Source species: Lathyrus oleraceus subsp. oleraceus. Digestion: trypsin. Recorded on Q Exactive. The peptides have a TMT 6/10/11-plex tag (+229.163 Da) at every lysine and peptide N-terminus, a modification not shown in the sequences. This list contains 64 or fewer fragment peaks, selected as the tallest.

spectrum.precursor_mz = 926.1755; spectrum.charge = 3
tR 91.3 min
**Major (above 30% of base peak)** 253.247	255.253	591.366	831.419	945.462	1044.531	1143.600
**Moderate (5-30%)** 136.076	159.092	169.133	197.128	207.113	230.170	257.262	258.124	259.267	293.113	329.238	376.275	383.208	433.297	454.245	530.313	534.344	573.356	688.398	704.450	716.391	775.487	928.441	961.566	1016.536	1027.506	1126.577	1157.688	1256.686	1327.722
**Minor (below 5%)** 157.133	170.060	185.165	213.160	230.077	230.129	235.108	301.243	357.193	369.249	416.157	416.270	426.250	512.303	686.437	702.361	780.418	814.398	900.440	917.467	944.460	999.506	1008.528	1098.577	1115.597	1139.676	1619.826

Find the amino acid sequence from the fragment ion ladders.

The precursor has m/z 926.1755 and charge 3+, which gives a neutral mass of 2775.505 Da.

Series: y; read from: C-terminus; start: water plus a proton (19.018):
y1 376.275: +357.257 = K(+229.16)
y2 433.297: +57.022 = G
y3 534.344: +101.047 = T
y4 591.366: +57.022 = G
y5 704.450: +113.084 = L/I
y6 775.487: +71.037 = A
y7 961.566: +186.079 = W
y9 1157.688: +196.122 = perhaps P + V (order unknown)
From the final y ion to the whole peptide (MH+): 1618.82 = an open gap

Stepping through the b ions from the N-terminus, beginning from a proton (1.007):
b1 329.238: +328.231 = V with the terminal +229.16
b2 416.270: +87.032 = S
b3 530.313: +114.043 = N
b4 716.391: +186.078 = W
b5 831.419: +115.028 = D
b6 945.462: +114.043 = N
b7 1044.531: +99.069 = V
b8 1143.600: +99.069 = V
b9 1256.686: +113.086 = L/I
b10 1327.722: +71.036 = A
b12 1619.826: +292.104 = perhaps E + Y (order unknown)

What the steps support is VSNWDNVVLA[292.104][196.122]WALGTGK; they leave the rest open. L is written for L/I.

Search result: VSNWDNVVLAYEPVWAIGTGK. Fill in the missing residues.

Gap 292.104 -> YE (292.106)
Gap 196.122 -> PV (196.121)
The peptide's calculated mass is 2775.500 Da.

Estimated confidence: near certain
Fragment matches:
  136.076 imm(Y)
  159.092 imm(W)
  169.133 int(PV-CO)
  185.165 int(VL-CO)
  197.128 int(PV)
  207.113 int(AY-CO)
  213.160 int(VL)
  230.077 int(DN)
  230.129 int(WA-CO)
  230.170 whole tag
  235.108 int(AY)
  258.124 int(WA)
  293.113 int(YE)
  301.243 a1
  329.238 b1
  357.193 int(VWA)
  376.275 y1
  383.208 int(PVW)
  416.157 int(NWD)
  416.270 b2
  433.297 y2
  454.245 int(PVWA)
  512.303 b3-H2O
  530.313 b3
  534.344 y3
  573.356 y4-H2O
  591.366 y4
  686.437 y5-H2O
  688.398 a4
  704.450 y5
  716.391 b4
  775.487 y6
  814.398 b5-NH3
  831.419 b5
  917.467 a6
  928.441 b6-NH3
  945.462 b6
  961.566 y7
  1016.536 a7
  1027.506 b7-NH3
  1044.531 b7
  1115.597 y18-NH3^2+
  1126.577 b8-NH3
  1139.676 y9-H2O
  1143.600 b8
  1157.688 y9
  1256.686 b9
  1327.722 b10
  1619.826 b12